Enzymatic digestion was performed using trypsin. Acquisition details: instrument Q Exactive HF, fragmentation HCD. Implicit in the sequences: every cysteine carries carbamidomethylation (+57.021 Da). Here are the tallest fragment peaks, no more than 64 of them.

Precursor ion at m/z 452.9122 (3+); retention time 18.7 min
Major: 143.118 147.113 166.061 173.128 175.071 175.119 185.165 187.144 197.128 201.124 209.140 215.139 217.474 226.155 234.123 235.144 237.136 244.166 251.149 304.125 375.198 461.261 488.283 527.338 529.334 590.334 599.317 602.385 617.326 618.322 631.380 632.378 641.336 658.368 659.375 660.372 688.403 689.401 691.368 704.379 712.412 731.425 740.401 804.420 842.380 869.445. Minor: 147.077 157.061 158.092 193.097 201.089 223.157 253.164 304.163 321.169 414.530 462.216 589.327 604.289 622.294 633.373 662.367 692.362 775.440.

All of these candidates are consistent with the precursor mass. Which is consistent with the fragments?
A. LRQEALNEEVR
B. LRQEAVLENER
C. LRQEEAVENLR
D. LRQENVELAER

It's D: LRQENVELAER.

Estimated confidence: 0.99
Explained peaks:
y1-NH3 158.09
y1 175.12
b2-NH3 253.16
y2 304.16
b5++ 321.17
y3 375.20
y4 488.28
y5-H2O 599.32
y5 617.33
b5 641.34
a6 712.41
b6 740.40
b7 869.45